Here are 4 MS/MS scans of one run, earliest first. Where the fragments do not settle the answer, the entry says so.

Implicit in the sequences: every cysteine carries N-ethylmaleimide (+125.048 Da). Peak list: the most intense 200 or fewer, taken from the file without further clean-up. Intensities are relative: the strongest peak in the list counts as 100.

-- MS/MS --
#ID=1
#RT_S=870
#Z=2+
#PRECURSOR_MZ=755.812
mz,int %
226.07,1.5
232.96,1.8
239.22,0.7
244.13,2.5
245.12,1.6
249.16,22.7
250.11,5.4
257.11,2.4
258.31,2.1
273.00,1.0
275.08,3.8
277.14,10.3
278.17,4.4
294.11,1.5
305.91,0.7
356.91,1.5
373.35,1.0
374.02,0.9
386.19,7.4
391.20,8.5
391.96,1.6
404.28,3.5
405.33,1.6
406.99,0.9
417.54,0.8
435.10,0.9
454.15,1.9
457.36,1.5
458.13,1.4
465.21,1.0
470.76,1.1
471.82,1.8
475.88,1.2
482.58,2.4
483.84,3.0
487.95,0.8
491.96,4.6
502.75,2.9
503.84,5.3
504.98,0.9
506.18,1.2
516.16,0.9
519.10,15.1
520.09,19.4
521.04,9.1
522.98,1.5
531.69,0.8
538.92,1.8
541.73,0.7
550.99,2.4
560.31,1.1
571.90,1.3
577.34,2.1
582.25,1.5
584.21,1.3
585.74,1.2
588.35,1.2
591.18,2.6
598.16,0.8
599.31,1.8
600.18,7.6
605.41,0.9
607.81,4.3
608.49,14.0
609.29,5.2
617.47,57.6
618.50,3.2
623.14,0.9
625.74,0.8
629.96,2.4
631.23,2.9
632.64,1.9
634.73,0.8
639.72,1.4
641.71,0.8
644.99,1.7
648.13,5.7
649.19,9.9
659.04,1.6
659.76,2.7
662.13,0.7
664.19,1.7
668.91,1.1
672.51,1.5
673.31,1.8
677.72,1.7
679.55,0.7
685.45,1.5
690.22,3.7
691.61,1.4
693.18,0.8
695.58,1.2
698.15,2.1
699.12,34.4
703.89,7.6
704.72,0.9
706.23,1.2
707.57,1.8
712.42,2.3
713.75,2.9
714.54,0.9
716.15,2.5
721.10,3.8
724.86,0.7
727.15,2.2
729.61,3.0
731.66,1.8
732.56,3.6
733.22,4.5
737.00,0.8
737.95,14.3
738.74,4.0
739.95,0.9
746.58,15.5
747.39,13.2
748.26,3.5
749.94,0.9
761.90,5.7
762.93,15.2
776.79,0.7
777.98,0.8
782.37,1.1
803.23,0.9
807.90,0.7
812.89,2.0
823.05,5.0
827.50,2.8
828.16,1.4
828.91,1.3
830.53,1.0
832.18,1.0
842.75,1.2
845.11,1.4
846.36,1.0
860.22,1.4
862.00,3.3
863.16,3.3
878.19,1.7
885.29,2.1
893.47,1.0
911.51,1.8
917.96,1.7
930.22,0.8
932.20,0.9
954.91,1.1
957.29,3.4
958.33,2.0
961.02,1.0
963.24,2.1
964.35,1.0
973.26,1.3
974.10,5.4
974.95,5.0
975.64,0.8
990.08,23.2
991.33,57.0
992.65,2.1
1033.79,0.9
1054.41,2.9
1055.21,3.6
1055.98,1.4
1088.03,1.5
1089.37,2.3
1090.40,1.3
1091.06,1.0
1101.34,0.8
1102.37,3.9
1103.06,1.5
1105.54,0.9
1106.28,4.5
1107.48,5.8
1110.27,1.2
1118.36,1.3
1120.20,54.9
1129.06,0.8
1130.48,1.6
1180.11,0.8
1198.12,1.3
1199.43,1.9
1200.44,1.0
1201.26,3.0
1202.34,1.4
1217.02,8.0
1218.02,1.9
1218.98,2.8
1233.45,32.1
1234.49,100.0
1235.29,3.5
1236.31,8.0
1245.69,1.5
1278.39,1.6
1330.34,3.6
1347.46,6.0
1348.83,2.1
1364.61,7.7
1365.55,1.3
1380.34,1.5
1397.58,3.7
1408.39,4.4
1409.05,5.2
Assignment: LYNECN[+0.9840]EDEQK (0.85); else something else (0.15)
Formula: C62H91N15O27S | Monoisotopic mass: 1509.5930 Da | Intensity explained: 51% | Bond coverage: 9 of 10
Fragment annotation:
| m/z | ion |
|---|---|
| 275.08 | y2 |
| 404.28 | y3 |
| 519.10 | y4 |
| 648.13 | y5 |
| 991.33 | y7 |
| 1120.20 | y8 |
| 1234.49 | y9 |
| 617.47 | y9++ |
| 1397.58 | y10 |
| 699.12 | y10++ |
| 277.14 | b2 |
| 391.20 | b3 |
| 520.09 | b4 |
| 863.16 | b6 |
| 1107.48 | b8 |
| 1236.31 | b9 |
| 1364.61 | b10 |
| 257.11 | y2-H2O |
| 386.19 | y3-H2O |
| 631.23 | y5-NH3 |
| 1102.37 | y8-H2O |
| 1089.37 | b8-H2O |
| 1347.46 | b10-NH3 |
| 249.16 | a2 |
| 746.58 | p-H2O++ |
| 521.04 | b4 isotope |
| 1090.40 | b8-H2O isotope |
| 1365.55 | b10 isotope |

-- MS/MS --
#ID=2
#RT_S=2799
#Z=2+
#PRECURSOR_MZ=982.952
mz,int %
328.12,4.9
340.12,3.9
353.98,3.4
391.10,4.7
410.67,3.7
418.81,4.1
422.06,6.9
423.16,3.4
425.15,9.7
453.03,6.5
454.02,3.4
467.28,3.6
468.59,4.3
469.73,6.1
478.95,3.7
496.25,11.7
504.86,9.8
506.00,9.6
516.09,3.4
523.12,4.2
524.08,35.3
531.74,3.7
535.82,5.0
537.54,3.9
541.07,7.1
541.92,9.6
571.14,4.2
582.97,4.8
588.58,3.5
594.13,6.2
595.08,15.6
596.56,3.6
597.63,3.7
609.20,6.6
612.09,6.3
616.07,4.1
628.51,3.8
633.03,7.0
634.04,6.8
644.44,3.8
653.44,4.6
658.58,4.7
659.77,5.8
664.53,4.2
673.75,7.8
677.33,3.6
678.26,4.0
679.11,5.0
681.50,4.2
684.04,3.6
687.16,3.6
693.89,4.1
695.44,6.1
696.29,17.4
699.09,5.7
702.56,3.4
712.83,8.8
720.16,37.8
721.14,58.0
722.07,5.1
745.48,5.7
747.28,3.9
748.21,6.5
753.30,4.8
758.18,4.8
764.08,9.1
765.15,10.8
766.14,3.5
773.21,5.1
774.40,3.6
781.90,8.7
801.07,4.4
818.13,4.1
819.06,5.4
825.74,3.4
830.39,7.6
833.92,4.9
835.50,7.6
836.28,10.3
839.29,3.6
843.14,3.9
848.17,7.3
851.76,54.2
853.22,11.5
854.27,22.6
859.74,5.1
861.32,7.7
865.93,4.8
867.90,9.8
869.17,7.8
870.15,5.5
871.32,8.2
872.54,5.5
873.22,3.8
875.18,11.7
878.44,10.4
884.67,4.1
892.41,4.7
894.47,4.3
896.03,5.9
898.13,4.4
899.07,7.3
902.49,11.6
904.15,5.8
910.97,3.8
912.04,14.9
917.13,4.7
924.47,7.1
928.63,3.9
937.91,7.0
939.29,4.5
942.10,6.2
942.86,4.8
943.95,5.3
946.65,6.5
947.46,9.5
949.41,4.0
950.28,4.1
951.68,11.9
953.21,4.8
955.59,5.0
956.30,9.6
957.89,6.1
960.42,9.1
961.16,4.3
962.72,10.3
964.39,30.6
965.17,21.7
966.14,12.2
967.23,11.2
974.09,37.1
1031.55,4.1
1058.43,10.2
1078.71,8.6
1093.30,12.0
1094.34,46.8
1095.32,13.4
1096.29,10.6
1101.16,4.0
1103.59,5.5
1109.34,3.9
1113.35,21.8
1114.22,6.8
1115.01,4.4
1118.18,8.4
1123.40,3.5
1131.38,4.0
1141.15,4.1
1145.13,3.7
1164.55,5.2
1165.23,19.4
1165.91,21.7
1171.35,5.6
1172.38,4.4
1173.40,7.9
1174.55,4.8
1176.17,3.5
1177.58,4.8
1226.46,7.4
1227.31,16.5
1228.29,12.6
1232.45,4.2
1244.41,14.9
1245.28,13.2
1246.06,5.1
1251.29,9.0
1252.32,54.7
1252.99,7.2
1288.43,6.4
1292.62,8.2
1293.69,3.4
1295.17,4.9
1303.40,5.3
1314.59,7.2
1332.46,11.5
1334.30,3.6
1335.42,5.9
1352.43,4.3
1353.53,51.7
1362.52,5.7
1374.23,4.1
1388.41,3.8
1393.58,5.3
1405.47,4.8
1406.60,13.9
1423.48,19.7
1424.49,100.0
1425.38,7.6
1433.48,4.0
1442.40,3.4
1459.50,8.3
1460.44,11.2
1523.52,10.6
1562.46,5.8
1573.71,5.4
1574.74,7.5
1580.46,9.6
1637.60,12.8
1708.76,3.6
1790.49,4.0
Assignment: AANAGGVATSALEMSQN[+0.9840]SER (0.80); else AANAGGVATSALEMSQ[+0.9840]NSER (0.15)
Too few site-determining ions to place the modification firmly.
Fragment annotation for the first candidate:
| m/z | ion |
|---|---|
| 391.10 | y3 |
| 721.14 | y6 |
| 1094.34 | y9 |
| 1165.23 | y10 |
| 1252.32 | y11 |
| 1353.53 | y12 |
| 1424.49 | y13 |
| 712.83 | y13++ |
| 1523.52 | y14 |
| 1580.46 | y15 |
| 1637.60 | y16 |
| 912.04 | y18++ |
| 947.46 | y19++ |
| 541.07 | b7 |
| 612.09 | b8 |
| 871.32 | b11 |
| 1113.35 | b13 |
| 1244.41 | b14 |
| 1459.50 | b16 |
| 1335.42 | y12-H2O |
| 781.90 | y15-H2O++ |
| 425.15 | b6-NH3 |
| 523.12 | b7-H2O |
| 524.08 | b7-NH3 |
| 594.13 | b8-H2O |
| 595.08 | b8-NH3 |
| 696.29 | b9-NH3 |
| 853.22 | b11-H2O |
| 854.27 | b11-NH3 |
| 1226.46 | b14-H2O |
| 974.09 | p-H2O++ |
| 722.07 | y6 isotope |
| 1095.32 | y9 isotope |
| 1114.22 | b13 isotope |
| 1245.28 | b14 isotope |
| 1425.38 | y13 isotope |

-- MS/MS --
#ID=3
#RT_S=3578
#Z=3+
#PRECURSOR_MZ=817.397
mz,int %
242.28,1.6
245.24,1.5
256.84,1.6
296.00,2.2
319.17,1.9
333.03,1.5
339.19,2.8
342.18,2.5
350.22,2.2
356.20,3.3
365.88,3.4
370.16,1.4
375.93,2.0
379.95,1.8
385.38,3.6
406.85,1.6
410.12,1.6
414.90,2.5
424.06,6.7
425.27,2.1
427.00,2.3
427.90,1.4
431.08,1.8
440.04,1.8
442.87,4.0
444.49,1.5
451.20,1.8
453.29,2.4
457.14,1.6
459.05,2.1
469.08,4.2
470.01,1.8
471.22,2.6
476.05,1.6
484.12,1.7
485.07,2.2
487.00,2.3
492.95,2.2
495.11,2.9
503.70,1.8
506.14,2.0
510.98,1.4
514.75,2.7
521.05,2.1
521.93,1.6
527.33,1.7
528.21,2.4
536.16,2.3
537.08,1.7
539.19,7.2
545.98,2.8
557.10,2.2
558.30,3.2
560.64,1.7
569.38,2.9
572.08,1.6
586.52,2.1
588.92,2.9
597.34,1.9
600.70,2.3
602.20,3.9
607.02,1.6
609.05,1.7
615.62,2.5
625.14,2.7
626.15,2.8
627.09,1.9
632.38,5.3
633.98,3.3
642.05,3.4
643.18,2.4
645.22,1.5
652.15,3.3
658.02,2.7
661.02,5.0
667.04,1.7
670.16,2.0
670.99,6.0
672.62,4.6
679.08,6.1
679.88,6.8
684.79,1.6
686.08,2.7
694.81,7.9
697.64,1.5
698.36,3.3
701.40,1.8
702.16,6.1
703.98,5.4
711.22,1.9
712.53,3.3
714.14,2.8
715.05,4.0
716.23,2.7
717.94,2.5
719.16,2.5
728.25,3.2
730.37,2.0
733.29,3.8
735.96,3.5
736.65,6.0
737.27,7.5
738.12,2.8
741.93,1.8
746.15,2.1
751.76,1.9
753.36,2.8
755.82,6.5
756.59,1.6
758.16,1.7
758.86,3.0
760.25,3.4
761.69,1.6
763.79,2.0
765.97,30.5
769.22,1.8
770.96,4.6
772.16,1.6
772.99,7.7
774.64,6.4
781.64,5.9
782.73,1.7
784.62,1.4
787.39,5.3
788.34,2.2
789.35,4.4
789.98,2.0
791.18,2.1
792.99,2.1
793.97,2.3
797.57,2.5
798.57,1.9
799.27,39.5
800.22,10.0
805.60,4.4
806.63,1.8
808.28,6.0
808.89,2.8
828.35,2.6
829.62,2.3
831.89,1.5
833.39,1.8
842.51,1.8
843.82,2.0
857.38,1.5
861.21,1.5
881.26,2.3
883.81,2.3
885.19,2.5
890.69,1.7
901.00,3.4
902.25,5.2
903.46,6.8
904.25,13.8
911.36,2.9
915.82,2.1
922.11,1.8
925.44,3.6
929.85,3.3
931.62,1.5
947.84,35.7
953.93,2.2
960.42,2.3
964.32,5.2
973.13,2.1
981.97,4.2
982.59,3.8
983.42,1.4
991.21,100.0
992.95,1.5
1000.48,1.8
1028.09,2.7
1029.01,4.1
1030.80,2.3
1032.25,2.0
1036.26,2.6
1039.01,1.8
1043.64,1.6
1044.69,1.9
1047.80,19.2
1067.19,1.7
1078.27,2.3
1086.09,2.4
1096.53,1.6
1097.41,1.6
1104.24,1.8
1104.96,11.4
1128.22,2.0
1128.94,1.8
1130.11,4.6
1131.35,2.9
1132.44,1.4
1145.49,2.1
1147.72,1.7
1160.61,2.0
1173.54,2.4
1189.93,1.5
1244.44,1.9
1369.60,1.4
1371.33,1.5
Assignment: AGLNLSSYIGENSDHSEFKPGAR isolated at M+1 (0.98)
Formula: C105H161N31O37 | Monoisotopic mass: 2448.1670 Da | Intensity explained: 27% | Bond coverage: 6 of 22 | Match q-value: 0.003
Fragment annotation:
| m/z | ion |
|---|---|
| 765.97 | y14++ |
| 904.25 | y16++ |
| 947.84 | y17++ |
| 991.21 | y18++ |
| 1047.80 | y19++ |
| 1104.96 | y20++ |
| 356.20 | b4 |

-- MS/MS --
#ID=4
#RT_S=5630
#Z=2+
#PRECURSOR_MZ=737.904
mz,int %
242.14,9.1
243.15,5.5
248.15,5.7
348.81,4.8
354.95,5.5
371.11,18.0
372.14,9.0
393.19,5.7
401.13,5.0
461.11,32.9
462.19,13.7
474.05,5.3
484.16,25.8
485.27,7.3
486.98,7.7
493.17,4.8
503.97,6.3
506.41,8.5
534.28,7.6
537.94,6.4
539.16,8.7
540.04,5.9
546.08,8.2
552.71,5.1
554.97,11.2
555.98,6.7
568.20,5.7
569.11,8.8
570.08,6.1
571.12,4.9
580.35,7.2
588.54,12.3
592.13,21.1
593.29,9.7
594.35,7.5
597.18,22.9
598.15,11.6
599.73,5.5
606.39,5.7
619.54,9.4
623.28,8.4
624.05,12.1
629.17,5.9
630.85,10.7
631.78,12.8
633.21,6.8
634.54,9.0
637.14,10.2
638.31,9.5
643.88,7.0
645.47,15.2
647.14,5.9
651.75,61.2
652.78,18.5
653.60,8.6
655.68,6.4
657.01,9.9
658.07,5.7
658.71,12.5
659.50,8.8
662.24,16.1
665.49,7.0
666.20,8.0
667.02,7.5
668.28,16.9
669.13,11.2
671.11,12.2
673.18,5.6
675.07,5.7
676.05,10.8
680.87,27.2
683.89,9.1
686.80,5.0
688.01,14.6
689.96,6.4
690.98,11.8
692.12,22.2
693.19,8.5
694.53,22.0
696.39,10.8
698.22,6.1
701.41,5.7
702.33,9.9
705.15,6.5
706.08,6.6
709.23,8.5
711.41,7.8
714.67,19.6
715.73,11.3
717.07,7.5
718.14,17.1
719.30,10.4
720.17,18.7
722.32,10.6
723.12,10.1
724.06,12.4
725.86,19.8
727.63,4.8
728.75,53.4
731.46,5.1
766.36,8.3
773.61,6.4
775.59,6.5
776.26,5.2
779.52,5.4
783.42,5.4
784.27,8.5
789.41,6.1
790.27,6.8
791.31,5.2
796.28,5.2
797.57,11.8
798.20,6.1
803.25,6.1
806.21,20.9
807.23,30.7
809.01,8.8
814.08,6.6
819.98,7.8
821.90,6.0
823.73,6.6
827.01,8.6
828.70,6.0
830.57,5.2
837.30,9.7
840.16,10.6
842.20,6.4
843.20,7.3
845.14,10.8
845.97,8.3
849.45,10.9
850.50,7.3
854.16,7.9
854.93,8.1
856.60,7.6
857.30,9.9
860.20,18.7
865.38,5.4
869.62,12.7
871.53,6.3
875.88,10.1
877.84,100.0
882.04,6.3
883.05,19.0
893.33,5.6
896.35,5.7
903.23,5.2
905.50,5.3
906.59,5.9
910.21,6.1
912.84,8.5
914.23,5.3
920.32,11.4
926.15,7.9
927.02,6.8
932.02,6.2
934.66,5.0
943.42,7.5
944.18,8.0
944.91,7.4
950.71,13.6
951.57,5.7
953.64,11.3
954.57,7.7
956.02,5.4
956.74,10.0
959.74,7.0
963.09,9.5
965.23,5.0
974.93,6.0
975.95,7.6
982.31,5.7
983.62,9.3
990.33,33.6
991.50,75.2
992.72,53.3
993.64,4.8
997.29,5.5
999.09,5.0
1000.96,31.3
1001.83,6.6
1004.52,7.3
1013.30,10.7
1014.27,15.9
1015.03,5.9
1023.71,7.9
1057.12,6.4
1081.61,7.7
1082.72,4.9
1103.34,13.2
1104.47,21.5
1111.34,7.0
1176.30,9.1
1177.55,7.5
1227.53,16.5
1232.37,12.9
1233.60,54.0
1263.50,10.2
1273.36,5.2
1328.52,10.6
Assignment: LQEIIADVMNVTK isolated at M+1 (0.98)
Formula: C64H112N16O21S | Monoisotopic mass: 1472.7909 Da | Intensity explained: 14% | Bond coverage: 8 of 12 | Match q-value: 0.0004
Fragment annotation:
| m/z | ion |
|---|---|
| 461.11 | y4 |
| 592.13 | y5 |
| 806.21 | y7 |
| 990.33 | y9 |
| 1103.34 | y10 |
| 1232.37 | y11 |
| 680.87 | y12++ |
| 242.14 | b2 |
| 371.11 | b3 |
| 484.16 | b4 |
| 597.18 | b5 |
| 668.28 | b6 |
| 1013.30 | b9 |
| 673.18 | y6-H2O |
| 865.38 | b8-NH3 |
| 462.19 | y4 isotope |
| 485.27 | b4 isotope |
| 593.29 | y5 isotope |
| 598.15 | b5 isotope |

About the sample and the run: The digest was prepared with trypsin. Fragmentation: CID; instrument: Orbitrap Fusion Lumos. Fragment tolerance: 0.5 m/z.